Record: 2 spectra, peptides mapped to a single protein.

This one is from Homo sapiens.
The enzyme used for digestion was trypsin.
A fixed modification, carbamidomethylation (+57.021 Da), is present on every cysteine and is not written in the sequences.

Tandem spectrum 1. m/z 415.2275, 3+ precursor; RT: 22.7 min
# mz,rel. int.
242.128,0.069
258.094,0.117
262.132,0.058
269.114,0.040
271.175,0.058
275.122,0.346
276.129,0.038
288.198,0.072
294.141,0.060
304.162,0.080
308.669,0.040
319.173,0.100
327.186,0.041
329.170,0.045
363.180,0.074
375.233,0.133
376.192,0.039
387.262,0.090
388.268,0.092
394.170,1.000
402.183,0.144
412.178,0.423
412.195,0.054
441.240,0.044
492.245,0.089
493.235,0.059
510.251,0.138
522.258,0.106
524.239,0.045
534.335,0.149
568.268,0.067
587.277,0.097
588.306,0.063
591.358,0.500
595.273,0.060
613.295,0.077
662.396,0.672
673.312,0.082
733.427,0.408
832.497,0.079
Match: HHHVAAGFVLR, 99%
Annotation:
271.175	y2-NH3
275.122	b2
276.129	int AGF
288.198	y2
304.162	int GFV
387.262	y3
394.170	b3-H2O
412.178	b3
493.235	b4-H2O
534.335	y4
591.358	y5
662.396	y6
733.427	y7
832.497	y8

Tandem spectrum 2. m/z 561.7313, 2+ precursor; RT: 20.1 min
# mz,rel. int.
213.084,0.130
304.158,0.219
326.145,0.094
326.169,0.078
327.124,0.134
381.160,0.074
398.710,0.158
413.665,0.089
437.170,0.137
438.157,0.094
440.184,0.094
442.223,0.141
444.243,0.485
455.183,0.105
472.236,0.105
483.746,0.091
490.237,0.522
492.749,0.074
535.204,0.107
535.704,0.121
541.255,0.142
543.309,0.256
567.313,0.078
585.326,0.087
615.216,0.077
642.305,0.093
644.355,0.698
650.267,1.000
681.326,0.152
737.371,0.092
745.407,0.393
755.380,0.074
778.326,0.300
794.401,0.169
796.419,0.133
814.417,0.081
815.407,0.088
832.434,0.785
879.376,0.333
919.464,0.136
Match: ENTQCWER, 99%
Annotation:
304.158	y2
327.124	b3-H2O
440.184	y6++
455.183	b4-H2O
490.237	y3
615.216	b5-H2O
650.267	y4
778.326	y5
879.376	y6

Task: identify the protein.
Gastric inhibitory polypeptide receptor (GIPR, P48546).

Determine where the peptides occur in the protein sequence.
HHHVAAGFVLR (91-101), ENTQCWER (282-289).

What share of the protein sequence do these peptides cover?
In residues: 19 of 466, or 4%.